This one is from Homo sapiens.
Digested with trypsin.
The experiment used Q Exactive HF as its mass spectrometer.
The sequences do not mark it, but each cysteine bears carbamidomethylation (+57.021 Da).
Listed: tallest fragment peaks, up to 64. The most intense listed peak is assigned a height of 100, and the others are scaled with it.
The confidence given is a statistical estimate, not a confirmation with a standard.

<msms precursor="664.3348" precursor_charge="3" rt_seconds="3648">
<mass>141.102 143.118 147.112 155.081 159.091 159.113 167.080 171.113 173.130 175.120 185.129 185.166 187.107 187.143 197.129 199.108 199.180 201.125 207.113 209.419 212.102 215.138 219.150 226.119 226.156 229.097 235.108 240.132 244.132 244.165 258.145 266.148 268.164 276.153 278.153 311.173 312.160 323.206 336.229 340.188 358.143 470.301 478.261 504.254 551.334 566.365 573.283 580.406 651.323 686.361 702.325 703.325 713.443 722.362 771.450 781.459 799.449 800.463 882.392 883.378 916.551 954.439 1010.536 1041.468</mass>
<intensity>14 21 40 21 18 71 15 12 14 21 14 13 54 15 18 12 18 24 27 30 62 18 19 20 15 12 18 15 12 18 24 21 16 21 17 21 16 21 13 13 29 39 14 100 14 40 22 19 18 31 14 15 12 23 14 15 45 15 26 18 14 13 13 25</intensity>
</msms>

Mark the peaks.
y4 (504.254), b7 (799.449), y1 (147.112), b6 (686.361), int PME (358.143), y7 (882.392), y2-H2O (258.145), y6 (722.362), b5 (573.283), y2 (276.153), y5 (651.323), b3-H2O (312.160), b7-H2O (781.459), b9 (1010.536)

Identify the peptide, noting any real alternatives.
DTIKDLLPNVCAFPMEK [almost certain]